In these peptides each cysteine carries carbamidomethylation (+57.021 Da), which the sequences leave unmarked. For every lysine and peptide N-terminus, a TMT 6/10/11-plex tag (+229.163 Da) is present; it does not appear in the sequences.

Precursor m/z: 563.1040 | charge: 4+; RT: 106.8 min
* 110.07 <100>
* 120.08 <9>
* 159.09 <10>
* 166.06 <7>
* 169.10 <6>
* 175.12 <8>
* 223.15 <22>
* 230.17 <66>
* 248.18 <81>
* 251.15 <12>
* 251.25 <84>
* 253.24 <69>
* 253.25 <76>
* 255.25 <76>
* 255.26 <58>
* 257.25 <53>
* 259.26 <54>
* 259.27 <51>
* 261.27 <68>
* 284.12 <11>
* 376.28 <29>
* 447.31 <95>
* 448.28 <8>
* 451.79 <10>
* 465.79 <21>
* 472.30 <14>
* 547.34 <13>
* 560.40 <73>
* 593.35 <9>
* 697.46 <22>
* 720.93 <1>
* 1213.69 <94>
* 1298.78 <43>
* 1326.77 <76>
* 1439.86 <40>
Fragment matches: 376.28: y1 +K, 447.31: y2 +A, 560.40: y3 +I, 697.46: y4 +H, 465.79: b5^2, 1213.69: b8 +PGE, 1326.77: b9 +L, 1439.86: b10 +L, 1298.78: a9, 284.12: int. PGE, 110.07: immonium H, 230.17: cleaved tag
Candidates:
* TGQGKPGELLIHIAK | 99%
Precursor mass error: -0.3 ppm
Bonds covered: 8 of 14
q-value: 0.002
Protein: UspA domain-containing protein (MGAL_10B057697, A0A8B6H5R0)
Location: 89-103
Species: Mytilus galloprovincialis
Precursor neutral mass: 2248.387 Da

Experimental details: The sample derives from Mytilus galloprovincialis. Experimental condition: material: oocytes; multiplexed conditions: seawater control, DMSO 1.5 M, ethylene glycol 1.5 M, each cryoprotectant with flash freezing or monitored slow freezing; fraction: 7. Enzyme: trypsin. Mass spectrometer used: LTQ Orbitrap Elite.